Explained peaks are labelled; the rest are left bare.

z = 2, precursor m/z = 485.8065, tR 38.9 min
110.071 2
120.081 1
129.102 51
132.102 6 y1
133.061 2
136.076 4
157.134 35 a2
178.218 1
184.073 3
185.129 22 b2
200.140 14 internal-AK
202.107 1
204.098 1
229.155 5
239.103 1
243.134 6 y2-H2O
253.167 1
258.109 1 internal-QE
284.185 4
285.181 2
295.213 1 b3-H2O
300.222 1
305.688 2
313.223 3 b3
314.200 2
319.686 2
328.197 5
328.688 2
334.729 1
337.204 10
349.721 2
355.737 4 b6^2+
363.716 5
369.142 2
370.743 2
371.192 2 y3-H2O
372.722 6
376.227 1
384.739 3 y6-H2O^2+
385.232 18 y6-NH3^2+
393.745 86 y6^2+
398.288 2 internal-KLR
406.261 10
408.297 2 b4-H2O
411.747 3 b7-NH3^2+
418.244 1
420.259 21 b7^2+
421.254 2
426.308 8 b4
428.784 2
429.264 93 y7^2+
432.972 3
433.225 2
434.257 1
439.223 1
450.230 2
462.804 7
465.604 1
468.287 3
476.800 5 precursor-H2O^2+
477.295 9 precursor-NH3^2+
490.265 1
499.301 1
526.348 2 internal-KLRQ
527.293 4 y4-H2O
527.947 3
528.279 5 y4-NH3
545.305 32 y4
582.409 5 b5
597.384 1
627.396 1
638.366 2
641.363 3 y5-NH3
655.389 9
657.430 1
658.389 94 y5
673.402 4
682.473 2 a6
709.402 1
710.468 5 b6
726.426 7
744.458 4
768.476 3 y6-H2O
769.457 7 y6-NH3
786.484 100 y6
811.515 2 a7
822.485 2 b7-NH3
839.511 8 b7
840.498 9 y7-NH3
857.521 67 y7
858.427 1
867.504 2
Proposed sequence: LAKLRQEL
Confidence: 0.99
Formula: C43H79N13O12 | Precursor error: +1.4 ppm | Matched intensity: 78% | Bond coverage: 7 of 7 | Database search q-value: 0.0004 | Organism: Homo sapiens | Measured neutral mass: 969.598 Da | Order not fixed by the main ion series: none

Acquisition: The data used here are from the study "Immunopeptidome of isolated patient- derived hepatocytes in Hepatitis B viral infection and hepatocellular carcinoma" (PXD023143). The sample was obtained from Homo sapiens. Sample conditions: extract: HLA-I bound peptides (immunoprecipitation). No digest: the peptides were measured without adding a protease. Mass spectrometer: Orbitrap Fusion Lumos. Fragmentation method: HCD.